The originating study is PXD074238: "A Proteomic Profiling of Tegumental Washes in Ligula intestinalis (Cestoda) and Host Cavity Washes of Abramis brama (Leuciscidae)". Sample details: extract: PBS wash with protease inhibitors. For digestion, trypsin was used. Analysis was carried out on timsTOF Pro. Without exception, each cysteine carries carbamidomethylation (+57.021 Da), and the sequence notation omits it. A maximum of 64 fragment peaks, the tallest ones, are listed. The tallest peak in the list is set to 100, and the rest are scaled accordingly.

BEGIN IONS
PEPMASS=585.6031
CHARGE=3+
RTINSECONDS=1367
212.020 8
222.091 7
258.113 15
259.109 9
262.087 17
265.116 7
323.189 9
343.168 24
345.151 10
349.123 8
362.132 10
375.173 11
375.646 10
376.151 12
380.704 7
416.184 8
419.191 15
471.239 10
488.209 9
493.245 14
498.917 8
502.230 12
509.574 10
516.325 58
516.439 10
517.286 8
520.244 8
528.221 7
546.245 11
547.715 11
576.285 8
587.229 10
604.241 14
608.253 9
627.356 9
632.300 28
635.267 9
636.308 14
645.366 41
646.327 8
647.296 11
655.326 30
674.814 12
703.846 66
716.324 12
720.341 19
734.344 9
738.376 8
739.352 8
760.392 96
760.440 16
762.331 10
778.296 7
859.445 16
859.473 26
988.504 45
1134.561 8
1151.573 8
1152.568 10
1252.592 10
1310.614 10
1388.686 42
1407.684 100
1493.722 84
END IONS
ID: TCSPGTYEVDEGGVRK, 99%
Formula: C72H115N21O28S | Theoretical neutral mass: 1753.7941 Da | Precursor mass error: -3.8 ppm | Share of listed intensity explained: 53% | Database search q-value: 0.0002
Peak annotations:
516.325: y5
645.366: y6
323.189: y6²⁺
760.392: y7
380.704: y7²⁺
859.473: y8
988.504: y9
1151.573: y10
576.285: y10²⁺
1252.592: y11
655.326: y12²⁺
703.846: y13²⁺
1493.722: y14
262.087: b2
349.123: b3
604.241: b6
627.356: y6-H2O
1134.561: y10-NH3
646.327: y12-H2O²⁺
1388.686: y13-H2O
419.191: internal PGTY
1152.568: y10 isotope